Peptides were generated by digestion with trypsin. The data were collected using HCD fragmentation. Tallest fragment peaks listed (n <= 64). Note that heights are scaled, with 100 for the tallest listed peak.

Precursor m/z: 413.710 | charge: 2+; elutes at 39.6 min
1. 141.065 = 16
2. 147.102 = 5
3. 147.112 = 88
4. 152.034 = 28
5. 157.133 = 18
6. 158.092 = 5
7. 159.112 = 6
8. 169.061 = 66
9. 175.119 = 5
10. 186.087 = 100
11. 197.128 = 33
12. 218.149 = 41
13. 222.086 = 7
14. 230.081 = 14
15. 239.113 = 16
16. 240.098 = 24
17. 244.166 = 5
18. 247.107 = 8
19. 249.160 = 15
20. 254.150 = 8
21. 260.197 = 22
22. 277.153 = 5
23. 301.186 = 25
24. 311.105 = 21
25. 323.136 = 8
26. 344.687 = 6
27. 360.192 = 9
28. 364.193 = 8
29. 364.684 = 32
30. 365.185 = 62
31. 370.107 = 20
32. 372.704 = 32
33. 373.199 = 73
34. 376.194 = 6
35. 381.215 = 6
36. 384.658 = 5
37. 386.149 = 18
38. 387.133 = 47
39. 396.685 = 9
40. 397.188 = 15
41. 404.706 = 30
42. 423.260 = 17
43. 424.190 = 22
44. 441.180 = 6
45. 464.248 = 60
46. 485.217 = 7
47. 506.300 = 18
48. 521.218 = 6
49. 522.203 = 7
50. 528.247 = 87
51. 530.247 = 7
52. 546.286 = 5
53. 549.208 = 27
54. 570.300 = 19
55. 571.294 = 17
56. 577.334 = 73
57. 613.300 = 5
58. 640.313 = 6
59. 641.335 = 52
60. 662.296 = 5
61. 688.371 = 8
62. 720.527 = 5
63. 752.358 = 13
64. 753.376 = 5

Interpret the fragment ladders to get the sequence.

Charge 2+ and m/z 413.710 put the neutral mass of the precursor at 825.405 Da.

y series | from C-terminus | start H2O + H+ (19.018):
y1 147.112: +128.094 = K
y2 218.149: +71.037 = A
y3 365.185: +147.036 = M(+15.99)
y4 528.247: +163.062 = Y
y5 641.335: +113.088 = L/I
MH+ minus the last y ion: 185.08 = possibly A + N, or G + Q (order not shown)

Result: {185.08}LYM(ox)AK, incomplete where a mass is shown. Read L as L or I.

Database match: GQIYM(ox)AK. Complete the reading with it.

185.08: GQ, 185.080 by calculation
The peptide's calculated mass is 825.405 Da.

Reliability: 99%
Annotated peaks:
147.112 y1
158.092 a2
169.061 b2-NH3
186.087 b2
218.149 y2
301.186 y3-CH4SO
365.185 y3
404.706 parent-H2O^2
424.190 IYM(ox) internal
464.248 y4-CH4SO
528.247 y4
577.334 y5-CH4SO
641.335 y5
662.296 b6-H2O
752.358 y6-NH3